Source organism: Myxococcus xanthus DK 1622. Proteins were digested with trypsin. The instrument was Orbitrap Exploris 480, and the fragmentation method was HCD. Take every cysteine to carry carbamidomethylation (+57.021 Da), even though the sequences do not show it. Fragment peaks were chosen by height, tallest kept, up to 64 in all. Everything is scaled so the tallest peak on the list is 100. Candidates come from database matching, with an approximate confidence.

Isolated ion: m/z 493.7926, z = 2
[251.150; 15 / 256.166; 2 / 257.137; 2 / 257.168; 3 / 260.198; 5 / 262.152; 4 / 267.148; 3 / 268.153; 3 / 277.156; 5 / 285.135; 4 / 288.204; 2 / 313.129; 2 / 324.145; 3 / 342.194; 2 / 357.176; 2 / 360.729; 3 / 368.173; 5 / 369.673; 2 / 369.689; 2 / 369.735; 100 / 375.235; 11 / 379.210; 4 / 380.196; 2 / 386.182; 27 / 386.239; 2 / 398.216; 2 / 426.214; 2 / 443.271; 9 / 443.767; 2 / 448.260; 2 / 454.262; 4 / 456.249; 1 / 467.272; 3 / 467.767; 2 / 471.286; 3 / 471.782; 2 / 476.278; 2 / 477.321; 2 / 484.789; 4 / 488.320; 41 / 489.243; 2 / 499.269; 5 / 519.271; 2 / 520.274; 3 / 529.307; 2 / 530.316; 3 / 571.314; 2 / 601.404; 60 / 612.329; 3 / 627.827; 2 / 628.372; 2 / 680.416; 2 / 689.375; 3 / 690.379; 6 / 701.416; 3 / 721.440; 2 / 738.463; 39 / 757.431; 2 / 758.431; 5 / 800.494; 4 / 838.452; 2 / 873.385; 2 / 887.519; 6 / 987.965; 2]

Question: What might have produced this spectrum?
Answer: TFHLLLSR
Reliability: 0.99
Could also be: -

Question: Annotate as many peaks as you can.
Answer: 262.15 is y2+ | 375.24 is y3+ | 488.32 is y4+ | 601.40 is y5+ | 738.46 is y6+ | 369.74 is y6++ | 443.27 is y7++ | 386.18 is b3+ | 499.27 is b4+ | 721.44 is y6-NH3+ | 360.73 is y6-H2O++ | 368.17 is b3-H2O+ | 484.79 is prec-H2O++ | 251.15 is internal-HL | 285.14 is internal-FH | 398.22 is internal-FHL | 477.32 is internal-HLLL

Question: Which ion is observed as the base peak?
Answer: The annotation at m/z 369.735 is y6++, which stands for the last 6 residues (HLLLSR), charge 2+.